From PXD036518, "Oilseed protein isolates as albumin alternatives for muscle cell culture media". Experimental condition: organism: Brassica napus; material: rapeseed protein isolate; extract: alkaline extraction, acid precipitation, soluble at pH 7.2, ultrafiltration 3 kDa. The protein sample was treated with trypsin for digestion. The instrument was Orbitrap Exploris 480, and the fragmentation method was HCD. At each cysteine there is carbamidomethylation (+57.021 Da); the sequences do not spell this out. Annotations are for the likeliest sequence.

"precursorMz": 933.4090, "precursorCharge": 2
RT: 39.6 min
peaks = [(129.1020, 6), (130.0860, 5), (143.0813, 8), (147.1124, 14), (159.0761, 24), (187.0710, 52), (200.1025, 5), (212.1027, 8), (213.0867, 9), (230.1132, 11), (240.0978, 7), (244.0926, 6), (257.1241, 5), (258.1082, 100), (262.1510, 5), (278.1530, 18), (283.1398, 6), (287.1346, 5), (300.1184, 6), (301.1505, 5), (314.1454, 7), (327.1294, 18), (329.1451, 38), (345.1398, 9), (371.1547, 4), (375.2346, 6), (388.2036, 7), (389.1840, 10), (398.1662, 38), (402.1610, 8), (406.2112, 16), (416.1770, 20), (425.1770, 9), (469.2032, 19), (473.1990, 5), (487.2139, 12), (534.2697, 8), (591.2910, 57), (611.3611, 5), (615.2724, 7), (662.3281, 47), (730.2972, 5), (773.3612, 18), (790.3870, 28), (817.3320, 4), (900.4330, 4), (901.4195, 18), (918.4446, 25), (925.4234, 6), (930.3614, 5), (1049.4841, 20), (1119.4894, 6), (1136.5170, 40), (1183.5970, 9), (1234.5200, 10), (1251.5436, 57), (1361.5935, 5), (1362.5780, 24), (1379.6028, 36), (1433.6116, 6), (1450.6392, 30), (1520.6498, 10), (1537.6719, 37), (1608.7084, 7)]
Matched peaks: [(258.1082, "b3"), (1251.5436, "y11"), (591.2910, "y5"), (187.0710, "b2"), (662.3281, "y6"), (1136.5170, "y10"), (398.1662, "b5-H2O"), (329.1451, "b4"), (1537.6719, "y14"), (1379.6028, "y12"), (1450.6392, "y13"), (790.3870, "y7"), (918.4446, "y8"), (1362.5780, "y12-NH3"), (159.0761, "a2"), (1049.4841, "y9"), (416.1770, "b5"), (469.2032, "b6-H2O"), (901.4195, "y8-NH3"), (773.3612, "y7-NH3"), (278.1530, "y2"), (406.2112, "y3"), (147.1124, "y1"), (487.2139, "b6"), (230.1132, "a3"), (1234.5200, "y11-NH3"), (1520.6498, "y14-NH3"), (389.1840, "y3-NH3"), (402.1610, "internal SAQD"), (534.2697, "y4"), (143.0813, "internal AA"), (388.2036, "y3-H2O"), (314.1454, "internal GQQ"), (240.0978, "b3-H2O"), (1608.7084, "y15"), (615.2724, "b7"), (129.1020, "y1-H2O"), (244.0926, "internal QD"), (1433.6116, "y13-NH3"), (1119.4894, "y10-NH3"), (1361.5935, "y12-H2O"), (130.0860, "y1-NH3"), (257.1241, "internal QQ"), (200.1025, "internal AQ"), (301.1505, "a4"), (930.3614, "b10-H2O"), (287.1346, "internal SAQ"), (730.2972, "b8"), (817.3320, "b9")]
Likeliest peptide: DAAASAQDSMQQAGQQMK
Assignment confidence: high
Molecular formula: C72H120N24O30S2 | Monoisotopic mass: 1864.8044 Da | Matched intensity: 90% | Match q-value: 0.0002